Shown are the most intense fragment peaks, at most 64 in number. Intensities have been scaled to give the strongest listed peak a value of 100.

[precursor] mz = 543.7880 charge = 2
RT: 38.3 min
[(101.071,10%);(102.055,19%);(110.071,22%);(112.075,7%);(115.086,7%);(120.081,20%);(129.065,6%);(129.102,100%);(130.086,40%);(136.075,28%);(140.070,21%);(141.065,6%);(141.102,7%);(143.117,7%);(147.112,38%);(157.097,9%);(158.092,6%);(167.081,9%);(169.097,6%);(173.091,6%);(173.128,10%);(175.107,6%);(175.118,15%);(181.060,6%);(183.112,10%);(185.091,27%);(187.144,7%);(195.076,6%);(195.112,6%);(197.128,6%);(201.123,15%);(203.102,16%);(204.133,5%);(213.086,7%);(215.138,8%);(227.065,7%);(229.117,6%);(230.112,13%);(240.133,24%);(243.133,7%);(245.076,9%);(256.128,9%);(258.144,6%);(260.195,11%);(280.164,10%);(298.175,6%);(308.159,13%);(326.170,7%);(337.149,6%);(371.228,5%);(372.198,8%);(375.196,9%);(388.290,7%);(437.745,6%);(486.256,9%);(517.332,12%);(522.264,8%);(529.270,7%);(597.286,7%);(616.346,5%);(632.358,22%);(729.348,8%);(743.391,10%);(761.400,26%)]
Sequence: (pyro)-QTIEDEKLK [confident, 99%]
Calculated monoisotopic mass: 1085.5605 Da; Mass error: +0.9 ppm; Share of listed intensity explained: 48%
Peaks accounted for: y1-H2O = 129.102; y1-NH3 = 130.086; y1 = 147.112; a2 = 185.091; y6 = 761.400; y5 = 632.358; Imm-E = 102.055; b3-H2O = 308.159; y4 = 517.332; y2 = 260.195; Imm-Q = 101.071; y6-H2O = 743.391; int DEKL = 486.256; y6-H2O(2+) = 372.198; y3 = 388.290; b3 = 326.170; b2 = 213.086; a3 = 298.175; b2-H2O = 195.076; y7(2+) = 437.745; int EKL = 371.228

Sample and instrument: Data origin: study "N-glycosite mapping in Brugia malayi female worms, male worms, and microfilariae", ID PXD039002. Sample from Brugia malayi. Experimental condition: material: microfilariae; time: microfilariae; treatment: PNGase F deglycosylation in 18O water; extract: total tryptic peptides (no enrichment). Proteolysis: trypsin. Instrument: Q Exactive (fragmentation by HCD).